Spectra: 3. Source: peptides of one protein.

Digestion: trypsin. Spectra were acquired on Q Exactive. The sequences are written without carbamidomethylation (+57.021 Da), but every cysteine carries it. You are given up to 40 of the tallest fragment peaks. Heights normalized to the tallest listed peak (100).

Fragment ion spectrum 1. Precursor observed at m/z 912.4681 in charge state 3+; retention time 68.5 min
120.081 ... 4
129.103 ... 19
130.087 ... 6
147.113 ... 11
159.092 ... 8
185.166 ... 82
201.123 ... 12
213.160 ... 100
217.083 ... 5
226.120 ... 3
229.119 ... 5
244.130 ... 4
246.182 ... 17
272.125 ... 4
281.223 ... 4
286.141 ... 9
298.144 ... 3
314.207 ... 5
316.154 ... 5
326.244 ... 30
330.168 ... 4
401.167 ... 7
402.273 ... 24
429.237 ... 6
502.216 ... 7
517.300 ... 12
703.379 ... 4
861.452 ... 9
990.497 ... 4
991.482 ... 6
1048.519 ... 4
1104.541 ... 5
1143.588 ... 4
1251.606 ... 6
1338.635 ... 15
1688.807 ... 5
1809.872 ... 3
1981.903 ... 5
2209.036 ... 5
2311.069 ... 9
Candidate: IVLVTDIGDIDDKSFNEGTWN[Deamidated]GVVK - firm
Ion assignments:
- imm(F), 120.08
- y1-H2O+, 129.10
- y1-NH3+, 130.09
- y1+, 147.11
- imm(W), 159.09
- a2+, 185.17
- VT internal, 201.12
- b2+, 213.16
- TD internal, 217.08
- DI internal, 229.12
- DK internal, 244.13
- y2+, 246.18
- N[Deamidated]GV internal, 272.13
- DIG internal, 286.14
- LVT internal, 314.21
- VTD internal, 316.15
- b3+, 326.24
- TDI internal, 330.17
- DIGD internal, 401.17
- y4+, 402.27
- LVTD internal, 429.24
- y5+, 517.30
- y6+, 703.38
- y8+, 861.45
- y9+, 990.50
- y10+, 1104.54
- y11+, 1251.61
- y12+, 1338.64
- y16+, 1809.87
- y18+, 1981.90
- y21+, 2311.07

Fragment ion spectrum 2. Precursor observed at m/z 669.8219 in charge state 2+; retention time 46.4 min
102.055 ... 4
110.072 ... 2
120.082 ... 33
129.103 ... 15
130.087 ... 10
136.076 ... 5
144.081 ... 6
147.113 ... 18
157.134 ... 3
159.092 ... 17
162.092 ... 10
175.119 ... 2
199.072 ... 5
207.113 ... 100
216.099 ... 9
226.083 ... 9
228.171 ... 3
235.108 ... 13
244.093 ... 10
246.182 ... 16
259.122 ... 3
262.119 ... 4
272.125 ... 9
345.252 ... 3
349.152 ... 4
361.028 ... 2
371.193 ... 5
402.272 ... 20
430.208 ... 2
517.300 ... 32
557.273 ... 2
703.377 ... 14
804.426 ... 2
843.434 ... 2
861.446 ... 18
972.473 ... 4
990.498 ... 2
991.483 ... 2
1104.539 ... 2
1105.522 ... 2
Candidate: SFNEGTWN[Deamidated]GVVK - firm
Ion assignments:
- imm(E), 102.06
- imm(F), 120.08
- y1-H2O+, 129.10
- y1-NH3+, 130.09
- y1+, 147.11
- imm(W), 159.09
- a2+, 207.11
- NE-CO internal, 216.10
- NE-H2O internal, 226.08
- y2-H2O+, 228.17
- b2+, 235.11
- NE internal, 244.09
- y2+, 246.18
- FN internal, 262.12
- N[Deamidated]GV internal, 272.13
- y3+, 345.25
- b3+, 349.15
- N[Deamidated]GVV internal, 371.19
- y4+, 402.27
- y5+, 517.30
- y6+, 703.38
- y7+, 804.43
- y8-H2O+, 843.43
- y8+, 861.45
- y9-H2O+, 972.47
- y9+, 990.50
- y10+, 1104.54

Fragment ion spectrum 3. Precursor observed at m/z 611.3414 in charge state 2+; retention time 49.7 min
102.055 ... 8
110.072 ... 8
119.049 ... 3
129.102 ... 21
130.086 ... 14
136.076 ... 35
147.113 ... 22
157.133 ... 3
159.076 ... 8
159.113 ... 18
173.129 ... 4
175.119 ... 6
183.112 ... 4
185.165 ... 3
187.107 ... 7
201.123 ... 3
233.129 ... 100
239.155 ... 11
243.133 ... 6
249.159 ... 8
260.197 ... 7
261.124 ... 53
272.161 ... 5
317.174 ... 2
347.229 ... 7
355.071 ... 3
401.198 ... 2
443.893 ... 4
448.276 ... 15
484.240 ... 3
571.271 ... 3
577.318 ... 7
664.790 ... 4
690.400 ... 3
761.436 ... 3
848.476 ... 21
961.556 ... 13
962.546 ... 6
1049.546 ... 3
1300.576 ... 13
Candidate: PYISAIETSIK - firm
Ion assignments:
- imm(E), 102.06
- y1-H2O+, 129.10
- y1-NH3+, 130.09
- imm(Y), 136.08
- y1+, 147.11
- SA internal, 159.08
- IS-CO internal, 173.13
- IS-H2O internal, 183.11
- IS internal, 201.12
- a2+, 233.13
- IE internal, 243.13
- y2+, 260.20
- b2+, 261.12
- ISA internal, 272.16
- y3+, 347.23
- y4+, 448.28
- y5+, 577.32
- y6+, 690.40
- y7+, 761.44
- y8+, 848.48
- y9+, 961.56

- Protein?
  BMP family ABC transporter substrate-binding protein (FUT82_12460, A0AAE6M7N3, Treponema phagedenis).

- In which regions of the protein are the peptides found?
  IVLVTDIGDIDDKSFNEGTWNGVVK (35-59), SFNEGTWNGVVK (48-59), PYISAIETSIK (84-94).

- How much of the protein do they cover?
  9% of the sequence (36 out of 383 residues).